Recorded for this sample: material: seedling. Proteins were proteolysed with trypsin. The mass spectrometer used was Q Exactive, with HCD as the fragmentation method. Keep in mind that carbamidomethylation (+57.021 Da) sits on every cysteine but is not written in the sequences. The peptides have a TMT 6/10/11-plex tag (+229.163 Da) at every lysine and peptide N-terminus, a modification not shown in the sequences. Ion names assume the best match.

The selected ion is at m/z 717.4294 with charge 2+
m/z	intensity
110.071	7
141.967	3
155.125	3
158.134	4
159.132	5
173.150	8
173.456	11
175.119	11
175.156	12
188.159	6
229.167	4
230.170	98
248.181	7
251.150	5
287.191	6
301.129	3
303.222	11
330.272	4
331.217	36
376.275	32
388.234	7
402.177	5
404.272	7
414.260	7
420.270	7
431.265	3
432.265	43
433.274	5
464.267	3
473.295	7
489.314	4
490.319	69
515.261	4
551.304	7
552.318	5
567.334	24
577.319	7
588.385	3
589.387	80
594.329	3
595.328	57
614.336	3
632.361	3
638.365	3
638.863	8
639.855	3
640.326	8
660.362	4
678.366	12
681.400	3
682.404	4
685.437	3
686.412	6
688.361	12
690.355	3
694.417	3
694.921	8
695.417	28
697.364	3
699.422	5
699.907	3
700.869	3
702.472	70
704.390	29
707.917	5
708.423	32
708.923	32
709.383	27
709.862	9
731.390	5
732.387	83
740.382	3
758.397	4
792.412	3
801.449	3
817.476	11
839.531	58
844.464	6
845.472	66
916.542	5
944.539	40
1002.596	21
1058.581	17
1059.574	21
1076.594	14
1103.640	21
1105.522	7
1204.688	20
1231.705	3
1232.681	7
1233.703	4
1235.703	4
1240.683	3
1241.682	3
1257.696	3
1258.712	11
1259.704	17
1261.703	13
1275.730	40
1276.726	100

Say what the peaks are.
intact tag (230.170), b4 (732.387), y3 (589.387), y4 (702.472), y2 (490.319), b5 (845.472), y5 (839.531), b3 (595.328), b2 (432.265), b6 (944.539), b1 (331.217), y1 (376.275), parent-H2O^2+i (708.923), parent-H2O^2 (708.423), a4 (704.390), a3 (567.334), y6 (1002.596), y7 (1103.640), b7 (1058.581), a5 (817.476), a1 (303.222), a2 (404.272), b3-H2O (577.319), Imm-H (110.071), y2-NH3 (473.295), y5^2 (420.270), internal-HL (251.150), internal-TYH (402.177), a6 (916.542), y7^2 (552.318), internal-TYHL (515.261), internal-YH (301.129), y4-NH3 (685.437)

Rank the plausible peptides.
1) TTYHLVNK | 0.99